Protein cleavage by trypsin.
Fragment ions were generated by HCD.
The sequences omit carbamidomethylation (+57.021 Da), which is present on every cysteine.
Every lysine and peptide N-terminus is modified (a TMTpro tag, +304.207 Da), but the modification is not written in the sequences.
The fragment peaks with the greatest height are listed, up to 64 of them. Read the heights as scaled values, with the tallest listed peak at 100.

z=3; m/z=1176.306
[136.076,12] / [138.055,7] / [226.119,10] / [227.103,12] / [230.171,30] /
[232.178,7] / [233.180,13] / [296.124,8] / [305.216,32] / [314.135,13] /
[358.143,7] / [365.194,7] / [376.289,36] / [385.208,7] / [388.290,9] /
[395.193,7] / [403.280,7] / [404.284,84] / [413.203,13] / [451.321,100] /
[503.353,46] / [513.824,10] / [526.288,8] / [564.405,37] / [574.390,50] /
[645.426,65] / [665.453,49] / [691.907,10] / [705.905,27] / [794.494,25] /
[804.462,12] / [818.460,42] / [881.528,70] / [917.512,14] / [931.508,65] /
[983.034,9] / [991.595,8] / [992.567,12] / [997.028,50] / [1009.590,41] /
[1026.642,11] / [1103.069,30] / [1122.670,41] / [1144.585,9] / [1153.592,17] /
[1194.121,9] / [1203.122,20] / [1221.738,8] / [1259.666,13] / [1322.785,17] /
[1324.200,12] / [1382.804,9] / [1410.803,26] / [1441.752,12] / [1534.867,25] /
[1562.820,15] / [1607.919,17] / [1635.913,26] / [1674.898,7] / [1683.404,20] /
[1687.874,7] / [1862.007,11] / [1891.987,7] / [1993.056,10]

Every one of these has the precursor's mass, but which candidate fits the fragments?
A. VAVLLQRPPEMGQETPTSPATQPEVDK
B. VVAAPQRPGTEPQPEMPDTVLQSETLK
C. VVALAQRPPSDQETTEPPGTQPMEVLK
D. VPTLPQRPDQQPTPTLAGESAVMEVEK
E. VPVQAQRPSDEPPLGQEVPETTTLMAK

B = VVAAPQRPGTEPQPEMPDTVLQSETLK. Totals of matched b and y ions: 4 for A, 30 for B, 5 for C, 2 for D and 2 for E.

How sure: 99%
Peak identities: 226.119 is internal PQ; 227.103 is internal EP; 296.124 is internal PDT-H2O; 305.216 is whole tag; 314.135 is internal PDT; 358.143 is internal PEM; 376.289 is a1; 404.284 is b1; 413.203 is internal PDTV; 451.321 is y1; 503.353 is b2; 513.824 is b7²⁺; 526.288 is internal PDTVL; 564.405 is y2; 574.390 is b3; 645.426 is b4; 665.453 is y3; 705.905 is b11²⁺; 794.494 is y4; 818.460 is b13²⁺; 881.528 is y5; 931.508 is b15²⁺; 992.567 is y6-NH3; 997.028 is b16²⁺; 1009.590 is y6; 1026.642 is b7; 1103.069 is b18²⁺; 1122.670 is y7; 1144.585 is b19-H2O²⁺; 1153.592 is b19²⁺; 1194.121 is b20-H2O²⁺; 1203.122 is b20²⁺; 1221.738 is y8; 1259.666 is b21²⁺; 1322.785 is y9; 1382.804 is a11; 1410.803 is b11; 1441.752 is y23²⁺; 1534.867 is y11; 1607.919 is a13; 1635.913 is b13; 1862.007 is b15; 1891.987 is y14; 1993.056 is b16